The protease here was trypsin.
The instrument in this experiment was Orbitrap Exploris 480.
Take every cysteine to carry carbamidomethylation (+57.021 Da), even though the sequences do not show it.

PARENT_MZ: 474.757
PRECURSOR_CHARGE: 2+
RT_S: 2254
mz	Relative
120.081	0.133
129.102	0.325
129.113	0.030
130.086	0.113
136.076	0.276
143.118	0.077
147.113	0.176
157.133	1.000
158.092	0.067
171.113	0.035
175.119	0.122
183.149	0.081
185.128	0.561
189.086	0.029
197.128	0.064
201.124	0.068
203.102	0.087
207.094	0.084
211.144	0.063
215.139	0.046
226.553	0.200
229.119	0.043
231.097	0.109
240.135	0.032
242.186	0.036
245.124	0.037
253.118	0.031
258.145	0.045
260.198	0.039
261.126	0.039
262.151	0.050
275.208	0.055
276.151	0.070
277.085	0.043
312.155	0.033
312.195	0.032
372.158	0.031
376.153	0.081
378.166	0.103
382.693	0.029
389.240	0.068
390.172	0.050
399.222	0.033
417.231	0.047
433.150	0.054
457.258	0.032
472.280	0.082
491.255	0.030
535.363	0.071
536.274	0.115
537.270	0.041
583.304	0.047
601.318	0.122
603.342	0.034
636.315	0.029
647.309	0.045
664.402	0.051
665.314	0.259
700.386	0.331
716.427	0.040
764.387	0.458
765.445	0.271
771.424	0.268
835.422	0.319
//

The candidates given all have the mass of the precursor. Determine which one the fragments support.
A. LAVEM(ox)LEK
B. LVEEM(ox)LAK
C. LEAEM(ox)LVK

A, sequence LAVEM(ox)LEK.

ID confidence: near certain
Identified fragments: 129.10 is y1-H2O, 130.09 is y1-NH3, 143.12 is AV-CO internal, 147.11 is y1, 157.13 is a2, 171.11 is AV internal, 185.13 is b2, 201.12 is VE-CO internal, 229.12 is VE internal, 258.15 is y2-H2O, 261.13 is M(ox)L internal, 276.15 is y2, 277.09 is EM(ox) internal, 372.16 is EM(ox)L-H2O internal, 376.15 is VEM(ox) internal, 382.69 is y6²⁺, 389.24 is y3, 390.17 is EM(ox)L internal, 472.28 is y4-CH4SO, 536.27 is y4, 601.32 is y5-CH4SO, 647.31 is y5-H2O, 665.31 is y5, 700.39 is y6-CH4SO, 764.39 is y6, 771.42 is y7-CH4SO, 835.42 is y7